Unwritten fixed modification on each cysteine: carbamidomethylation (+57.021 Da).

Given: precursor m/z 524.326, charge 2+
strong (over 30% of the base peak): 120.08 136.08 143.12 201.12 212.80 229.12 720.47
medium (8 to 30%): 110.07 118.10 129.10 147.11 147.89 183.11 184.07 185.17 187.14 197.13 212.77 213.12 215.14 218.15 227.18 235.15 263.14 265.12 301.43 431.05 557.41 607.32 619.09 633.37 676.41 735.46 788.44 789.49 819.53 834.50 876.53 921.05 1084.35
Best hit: DLVYILLAK (confidence 0.99)
Modified residues: none | Formula: C51H86N10O13 | Calculated mass: 1046.6376 Da | Cleavages seen: 5 of 8 | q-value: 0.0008 | Protein match: Integrator complex subunit 8 (ints8, A3KQN9) | Species: Danio rerio | Measured neutral mass: 1046.637 Da | Order taken from the database: D1-L2
Labelled peaks:
129.10 → y1-H2O
136.08 → Y immonium
147.11 → y1
201.12 → a2
218.15 → y2
229.12 → b2
557.41 → y5
720.47 → y6
819.53 → y7

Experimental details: Organism of origin: Danio rerio. Sample details: material: gastrointestinal tract. Protein cleavage by trypsin. The instrument was Q Exactive HF, and the fragmentation method was HCD.